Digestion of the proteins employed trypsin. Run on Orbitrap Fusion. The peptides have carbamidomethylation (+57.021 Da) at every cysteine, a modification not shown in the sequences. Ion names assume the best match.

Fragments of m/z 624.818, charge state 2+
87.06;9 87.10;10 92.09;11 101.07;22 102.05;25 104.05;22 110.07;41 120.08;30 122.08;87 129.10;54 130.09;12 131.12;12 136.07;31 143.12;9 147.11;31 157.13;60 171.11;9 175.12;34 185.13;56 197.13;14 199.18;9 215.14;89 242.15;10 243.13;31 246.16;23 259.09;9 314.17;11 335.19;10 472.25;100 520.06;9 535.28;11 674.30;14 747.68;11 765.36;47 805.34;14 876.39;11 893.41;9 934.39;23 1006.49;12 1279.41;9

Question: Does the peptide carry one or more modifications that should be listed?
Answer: No, there is none to report.

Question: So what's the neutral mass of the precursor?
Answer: 1247.621 Da, found by subtracting 1.00728 from the m/z and multiplying the difference by 2.

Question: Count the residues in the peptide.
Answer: A total of 11 residues.

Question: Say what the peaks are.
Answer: 147.11 (y1), 335.19 (y3), 535.28 (y5), 765.36 (y7), 893.41 (y8), 1006.49 (y9), 243.13 (b2), 129.10 (y1-H2O), 130.09 (y1-NH3), 876.39 (y8-NH3), 102.05 (a1), 215.14 (a2), 101.07 (imm(Q))

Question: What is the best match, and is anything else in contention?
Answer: EILQTEAESTK
Match probability: 0.99

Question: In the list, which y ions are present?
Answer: y1, y3, y5, y7, y8 and y9.

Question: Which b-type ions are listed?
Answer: b2.